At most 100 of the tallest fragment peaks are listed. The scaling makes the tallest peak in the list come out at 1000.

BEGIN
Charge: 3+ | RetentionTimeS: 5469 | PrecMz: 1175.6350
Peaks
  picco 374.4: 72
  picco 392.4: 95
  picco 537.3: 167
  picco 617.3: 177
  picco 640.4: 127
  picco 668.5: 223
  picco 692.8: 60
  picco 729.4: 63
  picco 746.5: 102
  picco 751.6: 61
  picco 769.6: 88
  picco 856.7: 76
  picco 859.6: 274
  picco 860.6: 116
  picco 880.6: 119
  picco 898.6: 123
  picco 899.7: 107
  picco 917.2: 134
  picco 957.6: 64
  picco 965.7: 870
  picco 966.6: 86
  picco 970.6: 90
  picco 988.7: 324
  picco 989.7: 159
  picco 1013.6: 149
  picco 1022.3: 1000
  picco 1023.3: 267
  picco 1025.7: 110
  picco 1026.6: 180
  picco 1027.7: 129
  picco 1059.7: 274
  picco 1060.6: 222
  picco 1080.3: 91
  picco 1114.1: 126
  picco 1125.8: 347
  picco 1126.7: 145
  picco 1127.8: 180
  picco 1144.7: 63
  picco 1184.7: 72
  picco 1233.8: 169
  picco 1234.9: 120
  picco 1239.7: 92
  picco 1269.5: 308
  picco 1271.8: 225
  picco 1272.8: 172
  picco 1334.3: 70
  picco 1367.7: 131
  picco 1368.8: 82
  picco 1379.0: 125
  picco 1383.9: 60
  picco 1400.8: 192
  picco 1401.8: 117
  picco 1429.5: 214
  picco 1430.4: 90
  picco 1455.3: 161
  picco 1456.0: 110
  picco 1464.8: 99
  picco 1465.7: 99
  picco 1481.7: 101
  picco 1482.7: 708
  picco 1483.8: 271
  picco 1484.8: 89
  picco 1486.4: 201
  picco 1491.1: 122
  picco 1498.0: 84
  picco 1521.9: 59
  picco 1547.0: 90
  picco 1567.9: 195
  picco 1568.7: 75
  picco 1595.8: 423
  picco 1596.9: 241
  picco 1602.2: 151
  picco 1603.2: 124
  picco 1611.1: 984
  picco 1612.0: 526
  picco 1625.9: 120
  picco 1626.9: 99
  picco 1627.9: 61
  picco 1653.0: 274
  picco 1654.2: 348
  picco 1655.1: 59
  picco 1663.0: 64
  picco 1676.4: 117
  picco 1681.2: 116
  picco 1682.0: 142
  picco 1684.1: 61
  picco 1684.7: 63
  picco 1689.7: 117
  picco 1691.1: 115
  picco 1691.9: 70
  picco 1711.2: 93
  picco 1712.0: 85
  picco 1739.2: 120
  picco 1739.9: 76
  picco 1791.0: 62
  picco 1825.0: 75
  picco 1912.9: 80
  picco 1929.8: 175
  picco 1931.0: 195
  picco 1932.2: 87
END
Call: [+304.2054]-SYLTEQVNQDLPK[+304.2054]EVLAELEALEER
Confidence: confident, 99%
Elemental formula: C141[13C]14H254N38[15N]2O52
Mass error: -1.1 ppm
Observed mass: 3523.883 Da
Stretches of unproven order: Y2-L3, V15-L16, A21-L22, E24-R25
Peak identities: 617.3 y5, 746.5 y6, 859.6 y7, 988.7 y8, 1059.7 y9, 1271.8 y11, 1400.8 y12, 917.2 y13^2, 965.7 y14^2, 1022.3 y15^2, 1379.0 y21^2, 1429.5 y22^2, 392.4 b1, 668.5 b3, 769.6 b4, 898.6 b5, 1026.6 b6, 1125.8 b7, 1239.7 b8, 1367.7 b9, 1482.7 b10, 1595.8 b11, 1127.8 b14^2, 1233.8 b16^2, 1269.5 b17^2, 1455.3 b20^2, 1547.0 b22^2, 1611.1 b23^2, 729.4 y6-17, 970.6 y8-18, 1383.9 y12-17, 537.3 b2-18, 751.6 b4-18, 880.6 b5-18, 1464.8 b10-18, 640.4 a3, 860.6 y7 M+1, 989.7 y8 M+1, 1027.7 b6 M+1, 1060.6 y9 M+1, 1126.7 b7 M+1, 1272.8 y11 M+1, 1368.8 b9 M+1, 1401.8 y12 M+1, 1465.7 b10-18 M+1, 1483.8 b10 M+1, 1596.9 b11 M+1

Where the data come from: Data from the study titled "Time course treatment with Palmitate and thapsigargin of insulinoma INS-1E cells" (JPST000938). The sample was taken from Rattus rattus. Sample conditions: material: INS-1E insulinoma cells; strain: INS-1E. Protease: trypsin. Acquisition details: instrument LTQ Orbitrap Velos, fragmentation CID. The fragment scans are low resolution (about ±0.5 m/z).